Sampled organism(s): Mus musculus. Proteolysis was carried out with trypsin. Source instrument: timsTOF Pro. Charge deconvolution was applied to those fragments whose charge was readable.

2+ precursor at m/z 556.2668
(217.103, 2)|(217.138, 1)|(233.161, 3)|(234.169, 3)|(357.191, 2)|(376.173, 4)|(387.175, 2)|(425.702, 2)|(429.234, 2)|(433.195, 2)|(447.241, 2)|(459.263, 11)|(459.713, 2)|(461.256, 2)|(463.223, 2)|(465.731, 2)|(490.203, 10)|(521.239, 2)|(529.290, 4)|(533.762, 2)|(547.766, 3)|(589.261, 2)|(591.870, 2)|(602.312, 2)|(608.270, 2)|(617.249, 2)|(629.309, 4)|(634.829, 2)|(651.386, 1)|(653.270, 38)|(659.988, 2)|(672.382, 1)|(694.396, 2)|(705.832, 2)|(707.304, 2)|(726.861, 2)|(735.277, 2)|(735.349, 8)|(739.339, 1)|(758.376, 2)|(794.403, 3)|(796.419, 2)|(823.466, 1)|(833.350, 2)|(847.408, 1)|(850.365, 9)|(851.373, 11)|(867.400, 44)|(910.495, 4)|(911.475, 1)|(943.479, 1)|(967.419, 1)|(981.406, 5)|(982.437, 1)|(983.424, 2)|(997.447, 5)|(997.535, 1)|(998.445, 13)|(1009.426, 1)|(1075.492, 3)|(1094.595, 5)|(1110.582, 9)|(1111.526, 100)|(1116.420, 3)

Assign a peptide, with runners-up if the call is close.
LMK(hib)YGGHGY
Confidence: probable, 90%
Could also be: none close

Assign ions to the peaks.
* 217.138 = a2
* 459.263 = b3
* 465.731 = b8^2
* 490.203 = y5
* 653.270 = y6
* 850.365 = y7-NH3
* 867.400 = y7
* 981.406 = y8-NH3
* 998.445 = y8
* 1111.526 = precursor

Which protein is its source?
N-acetyltaurine hydrolase (Pter, Q60866), residues 305 to 313.

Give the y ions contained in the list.
y5, y6, y7 and y8.

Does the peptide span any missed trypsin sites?
None were missed.

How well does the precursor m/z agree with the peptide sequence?
Compared with the calculated m/z (556.2657), the error amounts to +2.0 ppm.